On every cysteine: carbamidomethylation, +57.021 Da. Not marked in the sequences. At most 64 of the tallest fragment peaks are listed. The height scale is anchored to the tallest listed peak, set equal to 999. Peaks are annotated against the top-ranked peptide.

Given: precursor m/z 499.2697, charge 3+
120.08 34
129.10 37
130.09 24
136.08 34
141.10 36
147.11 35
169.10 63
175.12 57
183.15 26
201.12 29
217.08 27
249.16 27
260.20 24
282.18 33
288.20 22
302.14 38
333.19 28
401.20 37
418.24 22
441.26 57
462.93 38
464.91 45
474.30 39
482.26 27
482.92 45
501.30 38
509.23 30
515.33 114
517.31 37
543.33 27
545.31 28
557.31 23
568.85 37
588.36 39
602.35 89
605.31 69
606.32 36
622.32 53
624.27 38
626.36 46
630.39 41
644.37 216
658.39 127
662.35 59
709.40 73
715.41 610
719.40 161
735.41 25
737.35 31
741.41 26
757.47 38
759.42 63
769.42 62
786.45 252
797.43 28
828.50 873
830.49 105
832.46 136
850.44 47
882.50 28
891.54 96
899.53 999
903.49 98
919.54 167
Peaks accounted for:
- 136.08: immonium Y
- 175.12: y(1)+
- 288.20: y(2)+
- 658.39: y(6)+
- 769.42: y(8)-NH3+
- 786.45: y(8)+
Shortlist:
* KSTMVYGAAEAVIR	strong, 90%
Modified residues: none
Elemental formula: C65H110N18O20S
Calculated mass: 1494.7864 Da
Precursor mass error: +0.5 ppm
Backbone bonds with an ion: 4 of 13
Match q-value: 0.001
From protein: Isoform 4 of Protein cordon-bleu (COBL, O75128-4)
Protein positions: 362-375
Protein's organism: Homo sapiens
Neutral mass: 1494.787 Da
Stretches of unproven order: K1-Y6, G7-A8, A9-V12

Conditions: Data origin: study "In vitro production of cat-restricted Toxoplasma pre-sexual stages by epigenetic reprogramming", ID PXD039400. Species listed for the study: Homo sapiens and Toxoplasma gondii RH. The sample: strain: RH AP2XII-1 mAID / AP2XI-2 mAID; material: infected human foreskin fibroblast cells; genotype: AP2XII-1 and AP2XI-2 conditional double knockdown (auxin-inducible degron); treatment: indole-3-acetic acid (AP2 depletion); time: 48 h; medium: DMEM with 10% fetal bovine serum. Digestion enzyme: trypsin. The data come from Q Exactive HF.